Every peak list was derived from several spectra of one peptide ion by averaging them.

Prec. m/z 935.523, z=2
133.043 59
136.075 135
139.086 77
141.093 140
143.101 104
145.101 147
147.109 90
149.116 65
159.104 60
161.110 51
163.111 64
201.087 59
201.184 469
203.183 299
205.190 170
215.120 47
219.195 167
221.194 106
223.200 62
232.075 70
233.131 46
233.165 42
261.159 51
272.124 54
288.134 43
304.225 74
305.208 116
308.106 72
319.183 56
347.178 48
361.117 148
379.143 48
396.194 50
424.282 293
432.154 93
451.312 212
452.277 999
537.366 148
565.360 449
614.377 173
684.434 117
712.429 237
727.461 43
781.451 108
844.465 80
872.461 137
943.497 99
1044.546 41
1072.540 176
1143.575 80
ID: (itraq8)-FLFC(cam)AEAIYK(itraq8), confident
Elemental formula: C75[13C]14H136N18[15N]2O21S | Calculated mass: 1869.0320 Da | Share of listed intensity explained: 62% | Protein match: Ribulose bisphosphate carboxylase large chain (rbcL, O03042)
What each peak is:
133.043 59 Imm-C(cam)
136.075 135 Imm-Y
139.086 77 unassigned
141.093 140 unassigned
143.101 104 unassigned
145.101 147 unassigned
147.109 90 unassigned
149.116 65 unassigned
159.104 60 unassigned
161.110 51 unassigned
163.111 64 unassigned
201.087 59 int. AE
201.184 469 unassigned
203.183 299 unassigned
205.190 170 unassigned
215.120 47 unassigned
219.195 167 unassigned
221.194 106 unassigned
223.200 62 unassigned
232.075 70 int. C(cam)A
233.131 46 unassigned
233.165 42 int. LF-CO
261.159 51 int. LF
272.124 54 int. AEA
288.134 43 unassigned
304.225 74 unassigned
305.208 116 intact tag
308.106 72 int. FC(cam)
319.183 56 unassigned
347.178 48 unassigned
361.117 148 int. C(cam)AE
379.143 48 int. FC(cam)A
396.194 50 unassigned
424.282 293 a1
432.154 93 int. C(cam)AEA
451.312 212 y1
452.277 999 b1
537.366 148 a2
565.360 449 b2
614.377 173 y2
684.434 117 a3
712.429 237 b3
727.461 43 y3
781.451 108 unassigned
844.465 80 a4
872.461 137 b4
943.497 99 b5
1044.546 41 a6
1072.540 176 b6
1143.575 80 b7

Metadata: In terms of species, the sample is from Arabidopsis thaliana. Ion dissociation was performed by HCD.